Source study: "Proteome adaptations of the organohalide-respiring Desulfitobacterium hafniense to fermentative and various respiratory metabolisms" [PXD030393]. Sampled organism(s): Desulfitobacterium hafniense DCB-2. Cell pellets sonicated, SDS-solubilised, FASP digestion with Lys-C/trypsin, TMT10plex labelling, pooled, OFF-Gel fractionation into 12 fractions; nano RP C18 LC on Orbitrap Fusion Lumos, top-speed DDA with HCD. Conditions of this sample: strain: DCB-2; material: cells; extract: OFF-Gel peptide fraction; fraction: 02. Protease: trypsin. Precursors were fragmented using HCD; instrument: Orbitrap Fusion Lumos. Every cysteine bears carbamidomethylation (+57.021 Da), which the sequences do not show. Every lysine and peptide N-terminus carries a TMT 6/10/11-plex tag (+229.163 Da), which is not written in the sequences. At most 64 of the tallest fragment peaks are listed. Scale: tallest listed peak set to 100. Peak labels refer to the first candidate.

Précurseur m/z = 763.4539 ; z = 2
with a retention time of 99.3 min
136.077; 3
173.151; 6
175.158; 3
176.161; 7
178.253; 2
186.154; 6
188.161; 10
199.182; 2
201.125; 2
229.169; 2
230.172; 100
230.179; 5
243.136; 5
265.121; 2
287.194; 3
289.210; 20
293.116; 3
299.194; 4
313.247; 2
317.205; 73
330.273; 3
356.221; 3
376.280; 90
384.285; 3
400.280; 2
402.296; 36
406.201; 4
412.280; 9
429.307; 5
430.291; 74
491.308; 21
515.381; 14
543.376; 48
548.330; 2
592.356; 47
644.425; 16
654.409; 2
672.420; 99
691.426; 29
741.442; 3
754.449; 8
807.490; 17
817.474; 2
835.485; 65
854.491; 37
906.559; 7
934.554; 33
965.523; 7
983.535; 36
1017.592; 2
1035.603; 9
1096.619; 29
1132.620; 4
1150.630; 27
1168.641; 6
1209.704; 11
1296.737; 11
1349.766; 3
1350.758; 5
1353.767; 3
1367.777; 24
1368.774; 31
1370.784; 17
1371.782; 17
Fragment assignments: immonium Y at 136.077, int. VT at 201.125, cleaved tag at 230.172, int. IE at 243.136, int. EY-CO at 265.121, a1 at 289.210, int. EY at 293.116, b1 at 317.205, int. IIE at 356.221, y1 at 376.280, a2 at 402.296, int. IEY at 406.201, b2-H2O at 412.280, b2 at 430.291, y2 at 491.308, a3 at 515.381, b3 at 543.376, y3 at 592.356, a4 at 644.425, b4-H2O at 654.409, b4 at 672.420, y4 at 691.426, parent-H2O 2+ at 754.449, a5 at 807.490, b5-H2O at 817.474, b5 at 835.485, y5 at 854.491, a6 at 906.559, b6 at 934.554, y6-H2O at 965.523, y6 at 983.535, b7-H2O at 1017.592, b7 at 1035.603, y7 at 1096.619, b8-H2O at 1132.620, b8 at 1150.630, y8 at 1209.704
Proposed sequence: SIIEYVTDK 99%
Mods: only the fixed ones | Elemental formula: C64[13C]8H118N12[15N]2O21 | Precursor error: +8.3 ppm | Bonds covered: 8 of 8 | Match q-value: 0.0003 | Source protein: NMT1/THI5 like domain protein (Dhaf_2659, B8FW73) | Position in protein: 152-160 | Measured neutral mass: 1524.893 Da | Residues whose order the peaks leave open: none